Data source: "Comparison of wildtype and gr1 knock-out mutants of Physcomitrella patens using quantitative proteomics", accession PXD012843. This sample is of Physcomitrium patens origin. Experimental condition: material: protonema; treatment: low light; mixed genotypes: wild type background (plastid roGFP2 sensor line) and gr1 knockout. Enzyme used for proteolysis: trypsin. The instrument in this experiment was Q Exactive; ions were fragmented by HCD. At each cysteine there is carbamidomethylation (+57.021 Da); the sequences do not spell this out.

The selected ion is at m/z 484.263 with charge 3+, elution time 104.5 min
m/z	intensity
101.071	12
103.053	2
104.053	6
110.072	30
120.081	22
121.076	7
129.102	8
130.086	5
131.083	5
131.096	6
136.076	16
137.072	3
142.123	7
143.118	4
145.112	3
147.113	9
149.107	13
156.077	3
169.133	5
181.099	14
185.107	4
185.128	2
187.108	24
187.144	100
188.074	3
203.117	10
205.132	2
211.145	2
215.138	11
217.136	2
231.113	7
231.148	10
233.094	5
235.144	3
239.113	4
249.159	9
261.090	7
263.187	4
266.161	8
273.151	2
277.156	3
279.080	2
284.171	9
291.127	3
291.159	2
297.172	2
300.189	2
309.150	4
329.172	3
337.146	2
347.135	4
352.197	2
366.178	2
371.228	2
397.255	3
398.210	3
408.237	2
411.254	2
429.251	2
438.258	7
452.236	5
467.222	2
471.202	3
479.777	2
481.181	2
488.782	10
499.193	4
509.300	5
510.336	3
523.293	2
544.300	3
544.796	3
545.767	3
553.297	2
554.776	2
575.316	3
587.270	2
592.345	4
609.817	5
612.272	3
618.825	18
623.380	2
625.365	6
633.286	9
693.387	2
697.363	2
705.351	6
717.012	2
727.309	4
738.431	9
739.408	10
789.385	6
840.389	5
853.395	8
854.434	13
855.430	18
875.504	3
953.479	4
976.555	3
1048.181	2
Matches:
* TIMETHIDILHK (prob. 99%)
Modifications: none; Bonds covered: 9 of 11; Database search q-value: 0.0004; Precursor neutral mass: 1449.767 Da
Matched peaks: imm M (104.053) | imm H (110.072) | y1-H2O (129.102) | y1-NH3 (130.086) | y1 (147.113) | a2 (187.144) | b2 (215.138) | y2-H2O (266.161) | y2 (284.171) | THI internal (352.197) | HID internal (366.178) | y3 (397.255) | y7-H2O++ (429.251) | y7++ (438.258) | THID internal (467.222) | y8-H2O++ (479.777) | y8++ (488.782) | METH internal (499.193) | y4 (510.336) | y9-H2O++ (544.300) | y9-NH3++ (544.796) | y9++ (553.297) | y10-H2O++ (609.817) | y10++ (618.825) | y5 (625.365) | y7 (875.504) | y8 (976.555)